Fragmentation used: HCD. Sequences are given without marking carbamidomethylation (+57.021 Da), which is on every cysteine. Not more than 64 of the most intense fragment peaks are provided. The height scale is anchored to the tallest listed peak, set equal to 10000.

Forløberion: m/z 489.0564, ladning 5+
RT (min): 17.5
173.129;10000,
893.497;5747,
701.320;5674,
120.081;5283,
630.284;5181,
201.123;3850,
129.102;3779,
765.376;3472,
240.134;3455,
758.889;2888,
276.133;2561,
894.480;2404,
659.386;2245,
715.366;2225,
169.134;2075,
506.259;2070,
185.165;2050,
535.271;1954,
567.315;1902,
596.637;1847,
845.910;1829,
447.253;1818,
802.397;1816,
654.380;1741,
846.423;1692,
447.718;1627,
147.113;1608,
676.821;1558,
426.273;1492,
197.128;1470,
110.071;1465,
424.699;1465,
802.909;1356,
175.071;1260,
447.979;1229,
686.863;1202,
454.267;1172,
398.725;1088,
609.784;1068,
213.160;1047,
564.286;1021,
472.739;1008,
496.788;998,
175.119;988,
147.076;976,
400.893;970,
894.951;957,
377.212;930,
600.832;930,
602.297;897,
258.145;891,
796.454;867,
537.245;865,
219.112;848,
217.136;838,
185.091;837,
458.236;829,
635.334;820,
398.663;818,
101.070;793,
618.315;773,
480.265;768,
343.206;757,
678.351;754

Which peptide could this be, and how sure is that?
TVEKPVPSSSGGDAHVPHGSQVIR
Estimated confidence: 99%

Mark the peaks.
101.070 Q immonium, 110.071 H immonium, 147.076 SS-28 internal, 169.134 PV-28 internal, 173.129 a2, 175.071 SS internal, 175.119 y1, 185.091 PS internal, 185.165 VI-28 internal, 197.128 PV internal, 201.123 b2, 213.160 VI internal, 240.134 EK-18 internal, 258.145 EK internal, 377.212 y10^3, 398.725 y7^2, 400.893 y11^3, 447.253 y8^2, 454.267 VEKP internal, 458.236 y13^3, 496.788 y9^2, 506.259 y15^3, 535.271 b11^2, 564.286 y17^3, 596.637 y18^3, 600.832 y11^2, 654.380 b6, 659.386 y6, 678.351 y13-17^2, 686.863 y13^2, 715.366 y14^2, 758.889 y15^2, 796.454 y7, 802.397 y16^2, 845.910 y17^2, 893.497 y8

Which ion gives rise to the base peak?
mz=173.129; ion=a2; description=the first 2 residues (TV), charge 1+, minus CO

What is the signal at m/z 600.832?
m/z: 600.832 | Ion: y11^2 | Description: the last 11 residues (AHVPHGSQVIR), charge 2+